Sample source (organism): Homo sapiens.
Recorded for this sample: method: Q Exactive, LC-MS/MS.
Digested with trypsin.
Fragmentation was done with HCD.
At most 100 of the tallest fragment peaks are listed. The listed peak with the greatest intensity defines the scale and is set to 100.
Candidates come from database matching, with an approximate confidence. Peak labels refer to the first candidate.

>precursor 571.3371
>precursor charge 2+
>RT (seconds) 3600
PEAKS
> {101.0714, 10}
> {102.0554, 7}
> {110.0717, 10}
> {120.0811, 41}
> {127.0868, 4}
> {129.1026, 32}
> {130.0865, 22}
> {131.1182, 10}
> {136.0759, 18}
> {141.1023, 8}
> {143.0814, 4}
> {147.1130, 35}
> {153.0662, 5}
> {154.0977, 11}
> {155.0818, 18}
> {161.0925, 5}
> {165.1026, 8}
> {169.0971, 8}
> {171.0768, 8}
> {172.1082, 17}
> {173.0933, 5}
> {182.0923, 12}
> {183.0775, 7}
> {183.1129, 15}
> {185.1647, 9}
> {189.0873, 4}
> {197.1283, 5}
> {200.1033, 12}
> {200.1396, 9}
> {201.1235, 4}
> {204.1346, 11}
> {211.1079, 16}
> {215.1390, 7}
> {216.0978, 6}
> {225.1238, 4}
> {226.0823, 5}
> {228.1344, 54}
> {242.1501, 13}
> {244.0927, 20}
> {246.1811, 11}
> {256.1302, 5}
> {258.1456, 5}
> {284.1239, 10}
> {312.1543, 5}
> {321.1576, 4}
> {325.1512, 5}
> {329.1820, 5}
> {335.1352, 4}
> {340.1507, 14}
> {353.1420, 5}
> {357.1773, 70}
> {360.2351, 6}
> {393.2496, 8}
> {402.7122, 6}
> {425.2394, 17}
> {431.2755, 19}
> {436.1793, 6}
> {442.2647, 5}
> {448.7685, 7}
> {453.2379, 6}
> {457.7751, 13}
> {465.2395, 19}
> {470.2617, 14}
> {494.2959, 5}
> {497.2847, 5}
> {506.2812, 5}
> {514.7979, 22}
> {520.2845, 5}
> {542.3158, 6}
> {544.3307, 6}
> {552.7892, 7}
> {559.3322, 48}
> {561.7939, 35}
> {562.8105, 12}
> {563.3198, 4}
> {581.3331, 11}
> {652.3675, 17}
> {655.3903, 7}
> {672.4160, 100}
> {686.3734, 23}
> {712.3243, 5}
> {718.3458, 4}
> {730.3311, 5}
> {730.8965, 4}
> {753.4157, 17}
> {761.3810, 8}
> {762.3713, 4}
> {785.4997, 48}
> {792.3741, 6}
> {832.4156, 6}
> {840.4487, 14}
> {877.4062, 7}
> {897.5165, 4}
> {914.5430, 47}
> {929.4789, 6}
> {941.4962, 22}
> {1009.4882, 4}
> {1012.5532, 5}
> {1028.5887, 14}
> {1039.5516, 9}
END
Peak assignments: y6 672.4160 | b3 357.1773 | b2 228.1344 | y7 785.4997 | y5 559.3322 | y8 914.5430 | y1 147.1130 | y1-H2O 129.1026 | y9 2+ 514.7979 | y1-NH3 130.0865 | internal NE 244.0927 | y4 431.2755 | internal QA-CO 172.1082 | b2-NH3 211.1079 | y9 1028.5887 | b3-NH3 340.1507 | b4 470.2617 | internal LQ 242.1501 | y8 2+ 457.7751 | internal QA 200.1033 | y2 204.1346 | imm. Q 101.0714 | a2 200.1396 | y7 2+ 393.2496 | imm. E 102.0554 | y8-H2O 2+ 448.7685 | y6-NH3 655.3903 | y3 360.2351 | b4-NH3 453.2379 | internal NE-CO 216.0978 | a3 329.1820 | internal NE-H2O 226.0823 | y9-NH3 2+ 506.2812 | a4 442.2647 | y8-NH3 897.5165
Interpretation: LNEILQARGK, probability 0.99
Molecular formula: C49H88N16O15
Theoretical neutral mass: 1140.6615 Da
Intensity explained: 55%
Backbone bonds with an ion: 9 of 9
Neutral mass: 1140.660 Da